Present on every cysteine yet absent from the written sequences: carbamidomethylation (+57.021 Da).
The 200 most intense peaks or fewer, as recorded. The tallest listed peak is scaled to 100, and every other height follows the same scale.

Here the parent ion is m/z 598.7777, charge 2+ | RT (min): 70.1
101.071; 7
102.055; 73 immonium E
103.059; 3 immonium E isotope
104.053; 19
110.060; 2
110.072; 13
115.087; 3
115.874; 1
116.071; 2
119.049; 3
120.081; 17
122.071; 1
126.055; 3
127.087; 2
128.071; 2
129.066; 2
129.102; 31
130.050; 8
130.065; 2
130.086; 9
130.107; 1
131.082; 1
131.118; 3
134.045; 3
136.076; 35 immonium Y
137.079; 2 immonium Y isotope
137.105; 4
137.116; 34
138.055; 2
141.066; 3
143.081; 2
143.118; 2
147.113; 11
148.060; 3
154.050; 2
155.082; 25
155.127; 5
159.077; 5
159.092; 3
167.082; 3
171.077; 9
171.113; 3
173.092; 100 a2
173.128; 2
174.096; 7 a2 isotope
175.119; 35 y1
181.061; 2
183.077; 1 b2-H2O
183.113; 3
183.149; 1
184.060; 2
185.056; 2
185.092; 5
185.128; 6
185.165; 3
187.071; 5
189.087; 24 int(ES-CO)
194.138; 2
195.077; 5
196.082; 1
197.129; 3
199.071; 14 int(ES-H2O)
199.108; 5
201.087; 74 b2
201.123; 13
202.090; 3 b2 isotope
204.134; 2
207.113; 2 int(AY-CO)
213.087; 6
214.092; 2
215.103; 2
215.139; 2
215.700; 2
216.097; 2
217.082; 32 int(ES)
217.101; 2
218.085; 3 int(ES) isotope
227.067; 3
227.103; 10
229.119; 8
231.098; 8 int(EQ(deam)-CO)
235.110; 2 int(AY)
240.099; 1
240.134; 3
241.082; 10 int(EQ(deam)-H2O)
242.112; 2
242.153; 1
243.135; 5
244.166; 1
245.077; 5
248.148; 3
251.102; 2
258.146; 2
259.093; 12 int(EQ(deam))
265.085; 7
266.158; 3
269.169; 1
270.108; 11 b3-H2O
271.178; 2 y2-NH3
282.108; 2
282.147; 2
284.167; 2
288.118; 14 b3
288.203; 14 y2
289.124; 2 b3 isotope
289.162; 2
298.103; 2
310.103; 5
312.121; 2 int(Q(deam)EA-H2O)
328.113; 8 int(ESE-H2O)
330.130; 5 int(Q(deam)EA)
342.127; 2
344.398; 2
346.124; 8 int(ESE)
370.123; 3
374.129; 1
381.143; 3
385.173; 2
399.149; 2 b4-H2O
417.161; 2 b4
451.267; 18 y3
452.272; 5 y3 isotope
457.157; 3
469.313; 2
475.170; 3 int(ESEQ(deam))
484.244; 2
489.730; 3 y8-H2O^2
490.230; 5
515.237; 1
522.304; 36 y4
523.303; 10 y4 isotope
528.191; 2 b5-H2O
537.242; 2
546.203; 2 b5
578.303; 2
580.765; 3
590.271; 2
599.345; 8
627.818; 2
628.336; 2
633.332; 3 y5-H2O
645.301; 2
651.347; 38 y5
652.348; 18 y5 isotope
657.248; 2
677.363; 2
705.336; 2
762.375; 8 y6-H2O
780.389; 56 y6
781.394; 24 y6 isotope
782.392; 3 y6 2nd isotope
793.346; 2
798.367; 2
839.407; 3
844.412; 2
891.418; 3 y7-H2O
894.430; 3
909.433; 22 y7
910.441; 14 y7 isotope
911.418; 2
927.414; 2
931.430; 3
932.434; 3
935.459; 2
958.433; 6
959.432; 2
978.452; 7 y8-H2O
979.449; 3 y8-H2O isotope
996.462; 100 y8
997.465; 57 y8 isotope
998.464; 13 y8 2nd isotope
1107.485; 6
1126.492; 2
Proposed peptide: AESEQ(deam)EAYLR - 0.99
PTMs: deamidation on Q5
Molecular formula: C50H77N13O21
Calculated mass: 1195.5357 Da
Mass error: +4.3 ppm
Explained intensity: 66%
Backbone bonds with an ion: 8 of 9
Protein's organism: Homo sapiens
Measured neutral mass: 1195.541 Da
Stretches of unproven order: A1-E2

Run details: Species of origin: Homo sapiens. The protein sample was treated with trypsin for digestion. Fragment ions were generated by HCD.